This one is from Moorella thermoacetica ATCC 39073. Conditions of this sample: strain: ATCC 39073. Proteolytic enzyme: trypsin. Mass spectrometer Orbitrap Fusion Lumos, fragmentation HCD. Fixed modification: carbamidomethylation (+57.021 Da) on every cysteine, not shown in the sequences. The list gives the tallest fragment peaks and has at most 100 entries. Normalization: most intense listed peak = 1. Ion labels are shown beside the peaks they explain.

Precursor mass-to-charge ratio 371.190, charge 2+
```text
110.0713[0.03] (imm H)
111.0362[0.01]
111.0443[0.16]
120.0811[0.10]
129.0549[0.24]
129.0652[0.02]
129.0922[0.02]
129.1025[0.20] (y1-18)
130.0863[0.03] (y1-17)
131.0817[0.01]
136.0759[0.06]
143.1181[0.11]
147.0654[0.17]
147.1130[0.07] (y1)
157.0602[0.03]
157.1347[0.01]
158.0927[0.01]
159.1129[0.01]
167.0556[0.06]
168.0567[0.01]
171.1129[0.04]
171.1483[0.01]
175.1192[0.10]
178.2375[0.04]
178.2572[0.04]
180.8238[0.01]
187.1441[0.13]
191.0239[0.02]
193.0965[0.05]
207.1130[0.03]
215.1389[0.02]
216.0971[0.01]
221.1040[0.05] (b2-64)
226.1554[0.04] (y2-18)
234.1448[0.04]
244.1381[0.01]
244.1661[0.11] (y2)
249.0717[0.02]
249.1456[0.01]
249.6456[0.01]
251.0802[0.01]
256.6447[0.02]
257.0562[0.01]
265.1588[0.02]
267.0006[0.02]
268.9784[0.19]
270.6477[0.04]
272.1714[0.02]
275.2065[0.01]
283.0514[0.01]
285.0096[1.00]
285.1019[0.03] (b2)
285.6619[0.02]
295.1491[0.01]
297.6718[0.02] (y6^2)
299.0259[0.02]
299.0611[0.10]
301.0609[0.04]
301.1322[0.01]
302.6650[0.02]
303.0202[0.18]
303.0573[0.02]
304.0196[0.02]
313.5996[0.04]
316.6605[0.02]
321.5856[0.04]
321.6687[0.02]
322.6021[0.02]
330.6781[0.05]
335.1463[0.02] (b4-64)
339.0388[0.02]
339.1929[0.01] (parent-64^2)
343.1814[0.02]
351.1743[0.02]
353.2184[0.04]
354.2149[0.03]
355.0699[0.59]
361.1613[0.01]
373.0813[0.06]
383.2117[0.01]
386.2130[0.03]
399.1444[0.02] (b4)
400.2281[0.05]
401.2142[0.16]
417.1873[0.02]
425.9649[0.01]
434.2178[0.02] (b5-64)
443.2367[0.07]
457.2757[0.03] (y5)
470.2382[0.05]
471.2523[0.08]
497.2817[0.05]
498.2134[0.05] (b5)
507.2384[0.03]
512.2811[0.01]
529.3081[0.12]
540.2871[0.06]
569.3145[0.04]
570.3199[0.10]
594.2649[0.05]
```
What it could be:
1) M[Oxidation]HGGVPK: 0.90
Modified residues: oxidation on M1 | Formula: C31H52N10O9S | Neutral mass: 740.365 Da